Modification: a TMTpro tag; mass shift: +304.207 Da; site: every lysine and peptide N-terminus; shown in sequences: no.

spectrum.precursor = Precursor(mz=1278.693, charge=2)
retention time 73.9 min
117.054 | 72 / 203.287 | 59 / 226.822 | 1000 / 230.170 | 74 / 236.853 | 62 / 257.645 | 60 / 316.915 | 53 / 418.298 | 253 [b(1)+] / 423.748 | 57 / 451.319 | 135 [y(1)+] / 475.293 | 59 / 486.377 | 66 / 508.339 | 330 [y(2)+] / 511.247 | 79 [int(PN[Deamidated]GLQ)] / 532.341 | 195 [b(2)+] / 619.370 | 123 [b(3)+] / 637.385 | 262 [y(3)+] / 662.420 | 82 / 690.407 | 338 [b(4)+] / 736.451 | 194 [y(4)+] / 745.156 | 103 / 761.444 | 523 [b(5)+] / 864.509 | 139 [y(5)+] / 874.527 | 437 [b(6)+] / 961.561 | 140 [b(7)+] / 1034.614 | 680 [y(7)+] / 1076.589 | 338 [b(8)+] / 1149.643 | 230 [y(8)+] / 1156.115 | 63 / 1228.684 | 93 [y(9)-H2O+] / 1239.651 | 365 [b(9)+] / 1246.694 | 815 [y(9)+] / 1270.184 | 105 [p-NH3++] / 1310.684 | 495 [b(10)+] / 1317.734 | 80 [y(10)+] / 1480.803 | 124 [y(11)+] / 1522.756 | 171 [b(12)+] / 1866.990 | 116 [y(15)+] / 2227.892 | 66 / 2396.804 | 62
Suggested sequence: LNSAAISDYAPN[Deamidated]GLQVEGK
Match confidence: 99%
Chemical formula: C100[13C]14H184N24[15N]4O37; Calculated monoisotopic mass: 2555.3728 Da; Intensity explained: 78%; Precursor neutral mass: 2555.371 Da

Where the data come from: Digestion: trypsin. The instrument was Orbitrap Fusion Lumos.